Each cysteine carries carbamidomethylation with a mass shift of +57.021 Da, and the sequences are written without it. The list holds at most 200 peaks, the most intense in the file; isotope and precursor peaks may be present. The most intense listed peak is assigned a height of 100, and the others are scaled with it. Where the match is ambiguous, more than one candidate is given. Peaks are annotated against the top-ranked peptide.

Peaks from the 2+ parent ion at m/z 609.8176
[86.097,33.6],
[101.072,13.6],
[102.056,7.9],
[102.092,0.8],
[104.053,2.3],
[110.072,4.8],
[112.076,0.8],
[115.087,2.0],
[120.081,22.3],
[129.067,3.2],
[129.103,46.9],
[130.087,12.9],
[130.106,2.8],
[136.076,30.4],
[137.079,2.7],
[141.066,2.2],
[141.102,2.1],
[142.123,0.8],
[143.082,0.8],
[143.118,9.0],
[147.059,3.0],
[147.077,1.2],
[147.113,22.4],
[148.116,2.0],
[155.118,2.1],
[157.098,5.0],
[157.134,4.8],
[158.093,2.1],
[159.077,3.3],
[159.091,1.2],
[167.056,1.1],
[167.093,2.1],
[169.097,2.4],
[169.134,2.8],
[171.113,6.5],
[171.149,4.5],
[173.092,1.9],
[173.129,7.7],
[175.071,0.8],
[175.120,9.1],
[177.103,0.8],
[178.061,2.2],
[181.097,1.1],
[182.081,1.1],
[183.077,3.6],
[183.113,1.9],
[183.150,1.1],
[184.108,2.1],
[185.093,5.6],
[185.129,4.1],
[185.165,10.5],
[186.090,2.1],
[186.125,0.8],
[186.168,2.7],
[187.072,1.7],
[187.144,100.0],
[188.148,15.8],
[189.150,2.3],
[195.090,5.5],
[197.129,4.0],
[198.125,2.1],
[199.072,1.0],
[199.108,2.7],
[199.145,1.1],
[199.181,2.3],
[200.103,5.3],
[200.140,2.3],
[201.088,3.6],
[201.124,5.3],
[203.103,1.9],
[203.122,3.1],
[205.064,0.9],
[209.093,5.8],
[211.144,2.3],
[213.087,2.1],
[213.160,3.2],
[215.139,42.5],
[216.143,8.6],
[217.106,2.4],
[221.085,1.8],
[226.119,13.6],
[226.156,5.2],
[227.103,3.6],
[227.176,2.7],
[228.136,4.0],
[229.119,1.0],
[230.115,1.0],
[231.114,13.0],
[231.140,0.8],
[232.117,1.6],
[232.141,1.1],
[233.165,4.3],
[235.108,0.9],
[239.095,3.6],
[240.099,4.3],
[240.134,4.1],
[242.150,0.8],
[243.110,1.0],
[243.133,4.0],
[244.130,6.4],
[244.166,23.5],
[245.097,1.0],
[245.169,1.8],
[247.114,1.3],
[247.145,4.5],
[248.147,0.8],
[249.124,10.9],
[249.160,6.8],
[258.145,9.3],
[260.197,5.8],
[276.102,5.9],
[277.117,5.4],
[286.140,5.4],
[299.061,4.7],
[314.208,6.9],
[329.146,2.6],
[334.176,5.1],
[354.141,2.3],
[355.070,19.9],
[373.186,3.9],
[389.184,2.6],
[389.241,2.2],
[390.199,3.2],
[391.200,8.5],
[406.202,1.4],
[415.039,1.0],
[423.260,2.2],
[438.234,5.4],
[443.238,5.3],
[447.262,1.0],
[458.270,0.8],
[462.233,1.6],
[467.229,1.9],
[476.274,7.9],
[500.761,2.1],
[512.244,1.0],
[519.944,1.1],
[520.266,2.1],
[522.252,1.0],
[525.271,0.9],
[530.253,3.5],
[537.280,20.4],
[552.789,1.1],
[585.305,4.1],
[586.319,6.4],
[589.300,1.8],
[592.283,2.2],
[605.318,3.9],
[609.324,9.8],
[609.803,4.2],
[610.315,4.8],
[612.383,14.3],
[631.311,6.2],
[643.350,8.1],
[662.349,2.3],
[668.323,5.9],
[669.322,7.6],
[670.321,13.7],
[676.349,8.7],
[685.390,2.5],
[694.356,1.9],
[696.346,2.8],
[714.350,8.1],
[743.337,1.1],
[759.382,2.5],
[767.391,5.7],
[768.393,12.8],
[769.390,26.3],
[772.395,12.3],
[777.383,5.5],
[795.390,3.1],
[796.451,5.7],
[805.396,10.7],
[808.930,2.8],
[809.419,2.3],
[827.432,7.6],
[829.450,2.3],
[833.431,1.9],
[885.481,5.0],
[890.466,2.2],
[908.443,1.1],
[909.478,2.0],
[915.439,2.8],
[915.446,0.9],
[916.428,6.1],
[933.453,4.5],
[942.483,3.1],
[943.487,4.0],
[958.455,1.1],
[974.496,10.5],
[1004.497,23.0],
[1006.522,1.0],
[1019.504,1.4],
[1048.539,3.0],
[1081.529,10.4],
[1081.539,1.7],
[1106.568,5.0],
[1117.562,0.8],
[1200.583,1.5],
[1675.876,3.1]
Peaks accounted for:
86.10	imm L/I
101.07	imm Q
102.06	imm E
129.10	y1-H2O
130.09	y1-NH3
130.11	y1-H2O isotope
147.11	y1
148.12	y1 isotope
187.14	a2
188.15	a2 isotope
189.15	a2 2nd isotope
197.13	b2-H2O
215.14	b2
216.14	b2 isotope
258.15	y2-H2O
329.15	int AQE
389.24	y3
467.23	y8++
476.27	y4
525.27	b5-H2O
605.32	y5
676.35	y6
805.40	y7
915.44	y8-H2O
916.43	y8-NH3
933.45	y8
943.49	b9
1004.50	y9
1117.56	y10
Candidate: TLAQEAESLEK, 99%
PTMs: none
Formula: C51H87N13O21
Theoretical neutral mass: 1217.6139 Da
Backbone bonds with an ion: 10 of 10

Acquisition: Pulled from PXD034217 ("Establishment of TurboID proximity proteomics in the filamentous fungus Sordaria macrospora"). The sample is from Sordaria macrospora. Conditions of this sample: material: mycelium; medium: Sordaria Westergaard's medium with 50 nM biotin and 40 mg/L arginine; time: 4 days growth; treatment: biotin boost 10 µM, 30 min; extract: biotin affinity purification (Strep-Tactin). Peptides were generated by digestion with trypsin. The mass spectrometer was Q Exactive HF. Fragment m/z values are singly charged equivalents where a charge could be assigned, and as recorded otherwise.